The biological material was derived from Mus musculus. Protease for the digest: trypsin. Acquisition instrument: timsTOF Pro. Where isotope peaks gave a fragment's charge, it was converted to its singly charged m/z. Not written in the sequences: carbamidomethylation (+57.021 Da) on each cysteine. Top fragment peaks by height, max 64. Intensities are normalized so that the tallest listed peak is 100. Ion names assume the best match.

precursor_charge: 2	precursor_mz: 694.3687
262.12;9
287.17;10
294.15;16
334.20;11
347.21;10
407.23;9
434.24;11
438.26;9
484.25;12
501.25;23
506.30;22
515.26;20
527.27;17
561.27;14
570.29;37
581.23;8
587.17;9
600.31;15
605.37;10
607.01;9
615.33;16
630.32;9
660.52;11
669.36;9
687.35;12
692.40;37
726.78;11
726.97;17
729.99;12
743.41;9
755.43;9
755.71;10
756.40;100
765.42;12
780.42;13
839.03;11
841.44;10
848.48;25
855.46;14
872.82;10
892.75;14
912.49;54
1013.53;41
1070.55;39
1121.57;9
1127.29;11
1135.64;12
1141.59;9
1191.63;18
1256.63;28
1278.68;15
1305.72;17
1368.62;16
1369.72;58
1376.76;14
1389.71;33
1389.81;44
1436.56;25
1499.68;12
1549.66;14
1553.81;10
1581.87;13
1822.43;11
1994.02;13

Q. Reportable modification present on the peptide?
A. Yes. Mods: oxidation on M12.

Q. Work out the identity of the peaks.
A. y2 at 294.15, y3 at 407.23, y4 at 570.29, y5 at 669.36, y6 at 756.40, y7 at 855.46, y8 at 912.49, y9 at 1013.53, y10 at 1070.55, y4-CH4SO at 506.30, y5-CH4SO at 605.37, y6-CH4SO at 692.40, y8-CH4SO at 848.48, y11-H2O^2 at 600.31, y12-H2O at 1256.63, b6-H2O at 515.26, internal GFG at 262.12

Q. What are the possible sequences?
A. {"LGFGTGVSVYLM[+15.9949]K": "99%"}